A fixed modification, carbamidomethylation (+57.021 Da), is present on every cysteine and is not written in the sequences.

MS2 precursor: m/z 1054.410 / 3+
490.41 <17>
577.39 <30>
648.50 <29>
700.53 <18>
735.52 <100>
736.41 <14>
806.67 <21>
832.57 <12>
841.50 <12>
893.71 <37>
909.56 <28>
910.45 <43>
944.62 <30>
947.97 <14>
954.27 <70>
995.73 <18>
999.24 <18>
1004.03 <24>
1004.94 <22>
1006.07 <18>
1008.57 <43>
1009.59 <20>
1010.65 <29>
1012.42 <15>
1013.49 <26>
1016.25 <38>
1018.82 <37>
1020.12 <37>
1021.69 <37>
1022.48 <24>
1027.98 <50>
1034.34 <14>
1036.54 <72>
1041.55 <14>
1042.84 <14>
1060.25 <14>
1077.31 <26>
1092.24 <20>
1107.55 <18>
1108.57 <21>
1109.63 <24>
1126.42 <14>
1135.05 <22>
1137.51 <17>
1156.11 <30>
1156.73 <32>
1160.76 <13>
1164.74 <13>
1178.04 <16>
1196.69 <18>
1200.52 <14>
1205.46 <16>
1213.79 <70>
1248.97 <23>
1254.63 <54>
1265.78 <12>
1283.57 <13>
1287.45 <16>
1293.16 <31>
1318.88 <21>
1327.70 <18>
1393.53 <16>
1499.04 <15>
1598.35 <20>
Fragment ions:
490.41: y4
577.39: y5 +S
648.50: y6 +A
735.52: y7 +S
806.67: y8 +A
893.71: y9 +S
1008.57: y10 +D
1137.51: y11 +E
832.57: y15²⁺
954.27: y17²⁺ +N(+0.98)E
1027.98: y18²⁺ +F
1109.63: y19²⁺ +Y
700.53: b6
944.62: b8 +ED
1107.55: b9 +Y
1254.63: b10 +F
1135.05: b18²⁺
1213.79: b20²⁺ +SA
1293.16: b22²⁺ +SA
1393.53: b24²⁺ +SN
1004.03: b16-H2O²⁺
1327.70: b23-H2O²⁺
1021.69: p-H3PO4³⁺
736.41: y7 isotope
1009.59: y10 isotope
Peptide: ALEKEEEDYFN(+0.98)EDS(+79.97)DEEDSASASNTQK
Confidence: near certain
Modifications: deamidation on N11 and phosphorylation on S14; Monoisotopic mass: 3160.2041 Da; Matched intensity: 49%; Bonds covered: 14 of 26; Observed mass: 3160.208 Da

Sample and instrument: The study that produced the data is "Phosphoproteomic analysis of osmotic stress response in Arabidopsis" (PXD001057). The sample was taken from Arabidopsis thaliana. Sample details: strain: Columbia-0; genotype: wild type; time: 10 d growth, 5 min treatment; medium: modified Murashige and Skoog liquid medium with 1% sucrose; extract: soluble fraction, phosphopeptides enriched by TiO2; fraction: SCX fraction 8. Acquired on LTQ Orbitrap. Fragment masses are of low resolution, good to about 0.5 m/z.